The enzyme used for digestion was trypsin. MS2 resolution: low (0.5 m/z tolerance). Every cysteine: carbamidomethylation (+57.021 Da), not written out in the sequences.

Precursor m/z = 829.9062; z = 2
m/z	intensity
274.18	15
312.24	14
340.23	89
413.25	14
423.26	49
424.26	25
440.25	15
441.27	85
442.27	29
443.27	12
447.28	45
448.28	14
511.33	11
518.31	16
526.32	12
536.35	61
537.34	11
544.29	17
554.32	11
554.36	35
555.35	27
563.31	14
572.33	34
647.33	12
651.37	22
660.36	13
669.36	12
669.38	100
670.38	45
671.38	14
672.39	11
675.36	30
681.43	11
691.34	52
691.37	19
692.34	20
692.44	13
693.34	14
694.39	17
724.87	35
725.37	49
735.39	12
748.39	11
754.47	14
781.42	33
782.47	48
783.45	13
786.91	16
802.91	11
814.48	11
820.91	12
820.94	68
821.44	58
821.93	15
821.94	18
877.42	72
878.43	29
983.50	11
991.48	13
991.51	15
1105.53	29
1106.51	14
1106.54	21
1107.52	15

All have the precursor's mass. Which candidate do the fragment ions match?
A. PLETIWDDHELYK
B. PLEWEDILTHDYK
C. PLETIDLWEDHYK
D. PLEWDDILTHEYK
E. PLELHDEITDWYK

C, i.e. PLETIDLWEDHYK.

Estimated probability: 99%
Ion assignments: 312.24 a3, 340.23 b3, 413.25 a4, 423.26 b4-H2O, 441.27 b4, 442.27 b4 13C, 447.28 y3, 448.28 y3 13C, 526.32 a5, 536.35 b5-H2O, 537.34 b5-H2O 13C, 544.29 y4-H2O or y8-H2O++, 554.36 b5, 651.37 b6-H2O, 660.36 y10++, 669.38 b6, 670.38 b6 13C, 675.36 b11++, 691.34 y5, 724.87 y11++, 754.47 a7, 781.42 y12++, 782.47 b7, 783.45 b7 13C, 820.94 p-H2O++, 877.42 y6, 878.43 y6 13C, 1105.53 y8, 1106.51 y8 13C